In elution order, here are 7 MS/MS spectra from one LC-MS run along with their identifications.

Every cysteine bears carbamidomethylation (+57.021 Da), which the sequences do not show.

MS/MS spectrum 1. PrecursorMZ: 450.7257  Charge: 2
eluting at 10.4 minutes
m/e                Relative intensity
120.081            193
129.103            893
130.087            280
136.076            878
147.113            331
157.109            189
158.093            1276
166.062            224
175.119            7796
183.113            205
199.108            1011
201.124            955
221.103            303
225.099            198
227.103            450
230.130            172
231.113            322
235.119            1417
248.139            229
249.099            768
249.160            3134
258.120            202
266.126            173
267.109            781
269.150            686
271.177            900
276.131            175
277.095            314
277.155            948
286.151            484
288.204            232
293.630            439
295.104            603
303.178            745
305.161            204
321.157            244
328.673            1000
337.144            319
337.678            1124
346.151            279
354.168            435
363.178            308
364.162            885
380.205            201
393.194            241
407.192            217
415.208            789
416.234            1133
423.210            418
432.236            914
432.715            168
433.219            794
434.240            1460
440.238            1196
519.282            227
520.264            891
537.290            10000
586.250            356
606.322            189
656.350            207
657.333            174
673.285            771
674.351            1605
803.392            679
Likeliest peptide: PEHPHQR
Certainty: 99%
Close rivals: none close
Precursor neutral mass: 899.437 Da
Peptide ends: one end was not made by the enzyme
Identified fragments: 157.109 [y1-18], 158.093 [y1-17], 175.119 [y1], 199.108 [a2], 227.103 [b2], 231.113 [b4^2], 235.119 [int HP], 249.099 [int EH-18], 266.126 [int HQ], 267.109 [int EH], 269.150 [y4^2], 286.151 [y2-17], 303.178 [y2], 337.678 [y5^2], 346.151 [b3-18], 363.178 [int PHQ], 364.162 [b3], 393.194 [y6-18^2], 423.210 [y3-17], 440.238 [y3], 519.282 [y4-18], 520.264 [y4-17], 537.290 [y4], 674.351 [y5], 803.392 [y6]

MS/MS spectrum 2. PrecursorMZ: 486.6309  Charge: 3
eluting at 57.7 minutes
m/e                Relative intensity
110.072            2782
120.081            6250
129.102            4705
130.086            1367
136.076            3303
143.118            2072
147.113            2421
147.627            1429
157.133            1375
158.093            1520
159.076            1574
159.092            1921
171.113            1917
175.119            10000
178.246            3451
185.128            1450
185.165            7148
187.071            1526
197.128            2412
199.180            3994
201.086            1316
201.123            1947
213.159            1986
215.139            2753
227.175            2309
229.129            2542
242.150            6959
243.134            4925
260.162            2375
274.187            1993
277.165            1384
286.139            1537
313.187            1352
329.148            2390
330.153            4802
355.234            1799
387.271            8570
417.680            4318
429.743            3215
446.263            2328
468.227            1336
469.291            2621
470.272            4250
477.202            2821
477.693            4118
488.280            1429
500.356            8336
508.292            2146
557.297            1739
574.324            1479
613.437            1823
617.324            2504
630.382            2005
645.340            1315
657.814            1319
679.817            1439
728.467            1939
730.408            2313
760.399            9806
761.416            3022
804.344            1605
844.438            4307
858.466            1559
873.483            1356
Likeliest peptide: KEIVTGTDLIIVR with an M+1 precursor
Certainty: 99%
Close rivals: none close
Precursor neutral mass: 1456.871 Da (M+1 peak)
Identified fragments: 158.093 [y1-17], 175.119 [y1], 274.187 [y2], 387.271 [y3], 500.356 [y4], 613.437 [y5], 728.467 [y6], 844.438 [b8]

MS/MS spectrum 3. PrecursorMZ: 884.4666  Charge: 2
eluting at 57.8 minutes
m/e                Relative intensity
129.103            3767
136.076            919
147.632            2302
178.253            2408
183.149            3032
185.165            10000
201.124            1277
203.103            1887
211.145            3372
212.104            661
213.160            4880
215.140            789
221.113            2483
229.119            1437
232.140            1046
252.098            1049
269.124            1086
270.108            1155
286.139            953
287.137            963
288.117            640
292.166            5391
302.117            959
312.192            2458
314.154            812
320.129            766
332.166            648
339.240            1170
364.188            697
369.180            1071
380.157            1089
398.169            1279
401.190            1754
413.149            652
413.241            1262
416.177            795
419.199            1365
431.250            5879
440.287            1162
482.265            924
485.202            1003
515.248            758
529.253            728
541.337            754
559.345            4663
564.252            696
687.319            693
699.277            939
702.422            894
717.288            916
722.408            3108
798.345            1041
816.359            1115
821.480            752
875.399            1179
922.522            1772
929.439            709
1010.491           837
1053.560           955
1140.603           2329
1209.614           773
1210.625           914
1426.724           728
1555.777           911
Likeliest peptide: IVEGTQSMTVYKPITT
Certainty: 99%
Close rivals: none close
Taxon: Moorella thermoacetica
Precursor neutral mass: 1766.919 Da
Peptide ends: one end was not made by the enzyme
Identified fragments: 136.076 [imm(Y)], 183.149 [int PI-28], 185.165 [a2], 201.124 [int TV], 203.103 [y2-18], 211.145 [int PI], 213.160 [b2], 215.140 [int IT], 221.113 [y2], 229.119 [int VE], 269.124 [int GTQ-18], 270.108 [int EGT-18], 286.139 [int VEG], 287.137 [int GTQ], 288.117 [int EGT], 292.166 [int YK], 302.117 [int SMT-18], 312.192 [int PIT], 314.154 [int MTV-18], 320.129 [int SMT], 332.166 [int MTV], 339.240 [int KPI], 364.188 [int TVY], 413.241 [y4-18], 416.177 [int EGTQ], 419.199 [int SMTV], 431.250 [y4], 440.287 [int KPIT], 482.265 [b5-18], 541.337 [y5-18], 559.345 [y5], 722.408 [y6], 821.480 [y7], 922.522 [y8], 929.439 [b9-18], 1053.560 [y9], 1140.603 [y10], 1426.724 [y13], 1555.777 [y14]

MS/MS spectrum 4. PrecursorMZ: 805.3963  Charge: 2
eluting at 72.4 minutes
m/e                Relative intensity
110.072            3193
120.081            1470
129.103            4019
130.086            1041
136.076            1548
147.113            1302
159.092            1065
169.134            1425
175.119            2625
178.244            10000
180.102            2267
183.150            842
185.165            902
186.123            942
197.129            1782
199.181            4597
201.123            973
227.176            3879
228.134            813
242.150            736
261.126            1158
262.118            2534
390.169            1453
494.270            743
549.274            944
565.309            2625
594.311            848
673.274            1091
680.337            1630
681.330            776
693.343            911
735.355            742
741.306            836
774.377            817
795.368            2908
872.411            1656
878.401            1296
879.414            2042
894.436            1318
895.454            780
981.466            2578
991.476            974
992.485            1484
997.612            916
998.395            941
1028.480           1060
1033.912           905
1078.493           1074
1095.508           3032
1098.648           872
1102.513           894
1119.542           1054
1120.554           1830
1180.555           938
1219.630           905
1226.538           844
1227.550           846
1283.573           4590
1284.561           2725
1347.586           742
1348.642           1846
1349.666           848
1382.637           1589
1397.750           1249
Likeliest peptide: LM(+15.99)EVQLAEEMGVSR with an M+2 precursor
Certainty: 90%
Close rivals: none close
Precursor neutral mass: 1608.778 Da (M+2 peak)
Identified fragments: 175.119 [y1], 197.129 [b2-64], 261.126 [b2], 390.169 [b3], 549.274 [y5], 878.401 [y8], 991.476 [y9], 992.485 [y9 13C], 1102.513 [y10-17], 1119.542 [y10], 1120.554 [y10 13C]

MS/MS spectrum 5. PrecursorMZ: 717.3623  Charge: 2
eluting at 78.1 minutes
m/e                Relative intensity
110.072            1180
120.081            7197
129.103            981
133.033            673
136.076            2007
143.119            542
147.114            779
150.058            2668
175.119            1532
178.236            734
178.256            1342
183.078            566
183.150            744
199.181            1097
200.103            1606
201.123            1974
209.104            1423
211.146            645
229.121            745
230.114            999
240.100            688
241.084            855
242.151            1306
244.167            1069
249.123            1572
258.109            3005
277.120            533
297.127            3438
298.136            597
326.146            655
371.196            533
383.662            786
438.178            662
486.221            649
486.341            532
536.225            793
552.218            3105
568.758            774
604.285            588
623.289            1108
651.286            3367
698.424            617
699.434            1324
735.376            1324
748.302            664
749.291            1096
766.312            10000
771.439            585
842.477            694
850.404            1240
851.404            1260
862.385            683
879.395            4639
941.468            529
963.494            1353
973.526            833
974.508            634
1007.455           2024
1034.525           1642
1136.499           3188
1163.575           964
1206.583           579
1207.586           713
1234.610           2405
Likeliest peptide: AQAEALDSWLSSR
Certainty: 90%
Close rivals: none close
Precursor neutral mass: 1432.710 Da
Peptide ends: one end was not made by the enzyme
Identified fragments: 175.119 [y1], 183.078 [b2-17], 200.103 [b2], 735.376 [y6], 850.404 [y7], 851.404 [y7 13C], 963.494 [y8], 1034.525 [y9], 1163.575 [y10], 1234.610 [y11]

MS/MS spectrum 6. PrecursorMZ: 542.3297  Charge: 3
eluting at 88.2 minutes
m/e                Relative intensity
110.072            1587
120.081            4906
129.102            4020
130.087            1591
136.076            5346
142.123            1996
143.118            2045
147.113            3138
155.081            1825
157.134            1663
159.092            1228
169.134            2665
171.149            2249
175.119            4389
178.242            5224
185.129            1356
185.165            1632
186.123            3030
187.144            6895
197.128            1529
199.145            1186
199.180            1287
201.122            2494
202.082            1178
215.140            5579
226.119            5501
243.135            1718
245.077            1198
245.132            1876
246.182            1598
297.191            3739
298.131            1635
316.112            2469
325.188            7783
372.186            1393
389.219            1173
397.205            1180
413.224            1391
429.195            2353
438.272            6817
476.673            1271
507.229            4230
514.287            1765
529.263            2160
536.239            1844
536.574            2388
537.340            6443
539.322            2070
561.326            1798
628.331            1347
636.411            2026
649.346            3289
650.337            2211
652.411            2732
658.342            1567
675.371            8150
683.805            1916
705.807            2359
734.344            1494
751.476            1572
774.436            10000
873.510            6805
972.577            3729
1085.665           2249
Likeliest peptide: ITPGAVIVVVNSEVVK with an M+1 precursor
Certainty: 99%
Close rivals: none close
Taxon: Moorella thermoacetica
Precursor neutral mass: 1623.967 Da (M+1 peak)
Identified fragments: 129.102 [y1-18], 130.087 [y1-17], 147.113 [y1], 187.144 [a2], 197.128 [b2-18], 215.140 [b2], 226.119 [int PGA], 246.182 [y2], 325.188 [int PGAV], 438.272 [int PGAVI], 537.340 [int PGAVIV], 539.322 [b6], 561.326 [y5], 652.411 [b7], 658.342 [y6-17], 675.371 [y6], 751.476 [b8], 774.436 [y7], 873.510 [y8], 972.577 [y9], 1085.665 [y10]

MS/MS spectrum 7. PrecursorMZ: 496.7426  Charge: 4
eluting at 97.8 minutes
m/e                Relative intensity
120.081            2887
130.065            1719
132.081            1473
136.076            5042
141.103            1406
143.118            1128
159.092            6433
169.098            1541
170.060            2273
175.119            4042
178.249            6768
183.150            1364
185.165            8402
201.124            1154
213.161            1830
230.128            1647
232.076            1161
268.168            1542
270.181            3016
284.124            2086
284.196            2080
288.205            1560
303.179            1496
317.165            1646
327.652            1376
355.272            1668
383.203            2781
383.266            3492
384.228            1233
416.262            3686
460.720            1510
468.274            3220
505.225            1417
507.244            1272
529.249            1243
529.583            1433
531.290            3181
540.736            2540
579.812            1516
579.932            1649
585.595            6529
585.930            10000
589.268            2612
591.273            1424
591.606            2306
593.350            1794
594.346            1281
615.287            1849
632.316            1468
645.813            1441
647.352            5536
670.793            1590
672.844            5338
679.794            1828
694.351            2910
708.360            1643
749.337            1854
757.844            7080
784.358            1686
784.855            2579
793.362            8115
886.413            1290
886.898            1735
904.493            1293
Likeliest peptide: VIWAGVESEAPLYDLQR, carrying a calcium ion in place of two protons (+37.947 Da) at an undetermined site
Certainty: 90%
Close rivals: none close
Precursor neutral mass: 1982.941 Da
Identified fragments: 136.076 [imm(Y)], 159.092 [imm(W)], 175.119 [y1], 185.165 [a2], 213.161 [b2], 303.179 [y2], 416.262 [y3], 531.290 [y4], 615.287 [y10^2], 670.793 [y11-18^2], 679.794 [y11^2], 694.351 [y5], 749.337 [y13-17^2], 757.844 [y13^2], 784.358 [y14-18^2], 784.855 [y14-17^2], 793.362 [y14^2], 886.413 [y15^2], 904.493 [y7]

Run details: The specimen is from Moorella thermoacetica ATCC 39073. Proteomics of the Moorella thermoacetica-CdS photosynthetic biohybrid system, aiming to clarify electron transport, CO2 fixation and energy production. Experimental condition: strain: ATCC 39073. Protease for the digest: trypsin. MS/MS on Orbitrap Fusion Lumos, fragmentation by HCD.